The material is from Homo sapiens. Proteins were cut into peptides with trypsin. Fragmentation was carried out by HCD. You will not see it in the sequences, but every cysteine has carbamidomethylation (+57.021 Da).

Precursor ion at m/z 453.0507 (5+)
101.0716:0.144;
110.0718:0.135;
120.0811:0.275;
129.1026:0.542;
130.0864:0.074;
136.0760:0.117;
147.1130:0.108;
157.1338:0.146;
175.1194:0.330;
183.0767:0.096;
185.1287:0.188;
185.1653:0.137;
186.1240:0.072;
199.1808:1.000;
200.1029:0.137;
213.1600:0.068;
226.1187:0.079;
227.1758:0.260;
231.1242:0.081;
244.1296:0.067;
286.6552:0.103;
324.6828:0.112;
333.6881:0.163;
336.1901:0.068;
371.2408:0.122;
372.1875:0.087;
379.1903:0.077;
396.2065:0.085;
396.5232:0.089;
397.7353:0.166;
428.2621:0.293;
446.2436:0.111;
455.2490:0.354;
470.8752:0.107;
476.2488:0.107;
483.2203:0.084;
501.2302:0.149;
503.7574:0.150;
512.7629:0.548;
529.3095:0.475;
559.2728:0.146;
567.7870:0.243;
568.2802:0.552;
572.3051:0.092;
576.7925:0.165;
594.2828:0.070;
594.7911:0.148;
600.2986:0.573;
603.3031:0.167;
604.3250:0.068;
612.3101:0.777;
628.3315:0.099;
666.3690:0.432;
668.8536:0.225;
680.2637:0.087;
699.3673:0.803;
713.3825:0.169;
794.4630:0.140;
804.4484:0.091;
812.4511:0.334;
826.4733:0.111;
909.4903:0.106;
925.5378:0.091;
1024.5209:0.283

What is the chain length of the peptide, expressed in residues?
The peptide is 21 residues long.

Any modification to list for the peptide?
Yes. Mods: deamidation on N13.

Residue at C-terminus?
R = arginine.

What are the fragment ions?
175.1194: y(1) | 371.2408: y(3) | 186.1240: y(3)++ | 428.2621: y(4) | 529.3095: y(5) | 666.3690: y(6) | 333.6881: y(6)++ | 794.4630: y(7) | 397.7353: y(7)++ | 909.4903: y(8) | 455.2490: y(8)++ | 1024.5209: y(9) | 512.7629: y(9)++ | 576.7925: y(10)++ | 612.3101: y(11)++ | 668.8536: y(12)++ | 227.1758: b(2) | 826.4733: b(8) | 925.5378: b(9) | 324.6828: y(6)-H2O++ | 503.7574: y(9)-H2O++ | 567.7870: y(10)-H2O++ | 568.2802: y(10)-NH3++ | 603.3031: y(11)-H2O++ | 199.1808: a(2) | 157.1338: IA-CO internal | 185.1287: IA internal | 185.1653: VI-CO internal | 200.1029: AQ internal | 213.1600: VI internal | 244.1296: DK internal | 372.1875: AGDK internal | 101.0716: Q immonium | 110.0718: H immonium

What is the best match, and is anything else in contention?
IIAGDKEVVIAQN[Deamidated]DKHTGPVR (99%)